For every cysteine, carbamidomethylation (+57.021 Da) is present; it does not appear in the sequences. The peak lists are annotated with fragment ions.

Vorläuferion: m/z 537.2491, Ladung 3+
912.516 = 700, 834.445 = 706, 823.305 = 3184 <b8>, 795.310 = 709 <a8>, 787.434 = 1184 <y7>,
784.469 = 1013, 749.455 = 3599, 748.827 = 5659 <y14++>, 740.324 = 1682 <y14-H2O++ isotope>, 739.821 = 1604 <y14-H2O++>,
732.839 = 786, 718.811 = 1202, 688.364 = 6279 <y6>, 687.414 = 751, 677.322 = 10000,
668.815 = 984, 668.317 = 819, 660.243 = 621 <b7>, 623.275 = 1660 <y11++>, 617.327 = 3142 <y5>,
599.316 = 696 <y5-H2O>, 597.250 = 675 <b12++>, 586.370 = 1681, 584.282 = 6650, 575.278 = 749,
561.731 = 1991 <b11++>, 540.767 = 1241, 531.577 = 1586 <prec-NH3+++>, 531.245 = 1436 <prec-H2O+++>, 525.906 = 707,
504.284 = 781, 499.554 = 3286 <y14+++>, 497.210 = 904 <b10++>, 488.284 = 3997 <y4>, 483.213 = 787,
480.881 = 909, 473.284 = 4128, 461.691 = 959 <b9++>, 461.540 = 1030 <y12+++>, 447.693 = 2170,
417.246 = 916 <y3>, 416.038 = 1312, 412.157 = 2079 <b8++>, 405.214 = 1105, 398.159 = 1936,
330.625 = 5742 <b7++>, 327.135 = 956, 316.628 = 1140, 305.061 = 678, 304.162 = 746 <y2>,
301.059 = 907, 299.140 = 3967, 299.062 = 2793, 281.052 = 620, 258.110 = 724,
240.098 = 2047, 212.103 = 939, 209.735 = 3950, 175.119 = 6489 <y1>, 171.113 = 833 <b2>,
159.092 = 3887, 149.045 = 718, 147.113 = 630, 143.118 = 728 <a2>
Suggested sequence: IGGHGAEYVAEALER and a calcium ion in place of two protons (+37.947 Da), position not fixed by the fragments - probable
From protein: Alpha-globin (Hbat1, A8DUV1) | Position in protein: 18-32 | Precursor neutral mass: 1608.725 Da

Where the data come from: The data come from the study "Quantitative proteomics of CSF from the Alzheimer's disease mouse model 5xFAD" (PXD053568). Taxon: Mus musculus. The study tests how amyloid pathology in the 5xFAD Alzheimer's disease mouse model changes the cerebrospinal fluid proteome, using an improved CSF collection method. CSF from 7-month-old 5xFAD mice and wild-type littermates (n = 5 each) was analysed by label-free LC-MS/MS with both data-dependent and data-independent acquisition. Sample details: material: cerebrospinal fluid. Digestion was done with trypsin. Instrument: Q Exactive HF, HCD.